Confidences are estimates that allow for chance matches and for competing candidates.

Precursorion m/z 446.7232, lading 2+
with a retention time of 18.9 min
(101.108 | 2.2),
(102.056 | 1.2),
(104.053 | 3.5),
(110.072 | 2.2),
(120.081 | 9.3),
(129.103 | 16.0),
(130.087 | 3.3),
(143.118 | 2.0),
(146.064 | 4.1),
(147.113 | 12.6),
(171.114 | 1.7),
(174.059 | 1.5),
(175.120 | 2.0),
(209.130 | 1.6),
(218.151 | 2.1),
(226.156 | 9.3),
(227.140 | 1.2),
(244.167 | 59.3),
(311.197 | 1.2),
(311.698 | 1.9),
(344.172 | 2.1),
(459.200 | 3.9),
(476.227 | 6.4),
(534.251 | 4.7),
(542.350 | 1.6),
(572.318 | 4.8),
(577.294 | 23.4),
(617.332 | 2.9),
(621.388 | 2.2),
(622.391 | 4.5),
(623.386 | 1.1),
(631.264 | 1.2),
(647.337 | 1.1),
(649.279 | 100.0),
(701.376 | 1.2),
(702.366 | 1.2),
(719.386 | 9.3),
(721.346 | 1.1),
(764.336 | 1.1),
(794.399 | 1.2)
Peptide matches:
- (+42.01)-MFGRDPK [0.99]
Modifications: acetylation on the N-terminus
Molecular formula: C39H61N11O11S
Monoisotopic mass: 891.4273 Da
Error: +5.1 ppm
Share of listed intensity explained: 80%
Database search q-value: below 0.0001
Observed mass: 891.432 Da
Peak labels: 101.108 -> imm(K), 104.053 -> imm(M), 120.081 -> imm(F), 129.103 -> y1-H2O, 130.087 -> y1-NH3, 146.064 -> a1, 147.113 -> y1, 174.059 -> b1, 226.156 -> y2-H2O, 227.140 -> y2-NH3, 244.167 -> y2, 476.227 -> FGRD internal, 534.251 -> b4, 572.318 -> y5, 631.264 -> b5-H2O, 649.279 -> b5, 701.376 -> y6-H2O, 702.366 -> y6-NH3, 719.386 -> y6

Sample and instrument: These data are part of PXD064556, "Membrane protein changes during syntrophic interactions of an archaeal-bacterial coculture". The study's record names Nitratidesulfovibrio vulgaris str. Hildenborough and Methanococcus maripaludis S2. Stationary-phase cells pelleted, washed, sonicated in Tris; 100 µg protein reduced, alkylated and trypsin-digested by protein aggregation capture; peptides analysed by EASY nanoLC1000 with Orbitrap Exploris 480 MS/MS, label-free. Enzyme: trypsin. Data were collected with HCD fragmentation on Orbitrap Exploris 480.